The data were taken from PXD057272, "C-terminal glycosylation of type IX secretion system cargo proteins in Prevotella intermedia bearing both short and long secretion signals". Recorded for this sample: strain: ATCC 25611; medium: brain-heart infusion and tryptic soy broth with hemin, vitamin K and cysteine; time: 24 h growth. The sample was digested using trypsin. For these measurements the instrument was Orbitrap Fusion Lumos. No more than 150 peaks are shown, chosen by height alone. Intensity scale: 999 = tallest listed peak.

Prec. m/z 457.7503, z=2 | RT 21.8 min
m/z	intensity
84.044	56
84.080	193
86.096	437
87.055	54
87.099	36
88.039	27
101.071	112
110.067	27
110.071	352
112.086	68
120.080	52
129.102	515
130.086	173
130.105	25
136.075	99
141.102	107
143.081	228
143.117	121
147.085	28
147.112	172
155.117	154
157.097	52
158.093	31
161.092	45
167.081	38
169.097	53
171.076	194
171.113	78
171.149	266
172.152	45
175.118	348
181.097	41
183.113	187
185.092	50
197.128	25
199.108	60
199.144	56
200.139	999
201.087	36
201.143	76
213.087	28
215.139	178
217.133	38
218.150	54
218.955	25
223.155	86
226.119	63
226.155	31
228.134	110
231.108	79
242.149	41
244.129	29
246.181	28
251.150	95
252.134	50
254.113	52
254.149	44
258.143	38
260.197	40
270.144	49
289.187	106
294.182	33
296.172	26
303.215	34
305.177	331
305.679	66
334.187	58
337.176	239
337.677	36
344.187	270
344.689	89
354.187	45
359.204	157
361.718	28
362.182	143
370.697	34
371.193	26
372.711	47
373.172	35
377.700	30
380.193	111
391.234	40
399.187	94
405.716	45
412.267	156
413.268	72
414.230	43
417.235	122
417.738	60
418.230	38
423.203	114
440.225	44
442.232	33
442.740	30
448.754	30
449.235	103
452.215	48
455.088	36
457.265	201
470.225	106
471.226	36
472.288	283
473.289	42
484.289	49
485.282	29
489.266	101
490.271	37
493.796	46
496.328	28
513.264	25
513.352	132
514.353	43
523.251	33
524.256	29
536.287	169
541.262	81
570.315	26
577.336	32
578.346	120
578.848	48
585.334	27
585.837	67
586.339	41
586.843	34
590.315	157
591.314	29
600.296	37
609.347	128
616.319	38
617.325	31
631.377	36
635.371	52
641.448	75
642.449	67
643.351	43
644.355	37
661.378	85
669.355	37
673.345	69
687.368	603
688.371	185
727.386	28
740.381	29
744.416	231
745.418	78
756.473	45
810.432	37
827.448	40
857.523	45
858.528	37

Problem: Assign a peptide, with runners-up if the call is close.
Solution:
1. NIPTAEAAK - almost certain, 99%

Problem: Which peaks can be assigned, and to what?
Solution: 147.112 -> y1+, 218.150 -> y2+, 289.187 -> y3+, 418.230 -> y4+, 489.266 -> y5+, 590.315 -> y6+, 687.368 -> y7+, 344.187 -> y7++, 228.134 -> b2+, 129.102 -> y1-H2O+, 130.086 -> y1-NH3+, 669.355 -> y7-H2O+, 87.055 -> a1+, 200.139 -> a2+, 449.235 -> parent-NH3++, 252.134 -> internal PTA-H2O, 270.144 -> internal PTA, 373.172 -> internal TAEA, 399.187 -> internal PTAE, 470.225 -> internal PTAEA, 541.262 -> internal PTAEAA, 84.044 -> Imm-E-H2O, 84.080 -> Imm-K-NH3, 86.096 -> Imm-L/I, 87.099 -> Imm-L/I isotope, 130.105 -> y1-H2O+ isotope, 201.143 -> a2+ isotope, 344.689 -> y7++ isotope, 471.226 -> internal PTAEA isotope, 490.271 -> y5+ isotope, 591.314 -> y6+ isotope, 688.371 -> y7+ isotope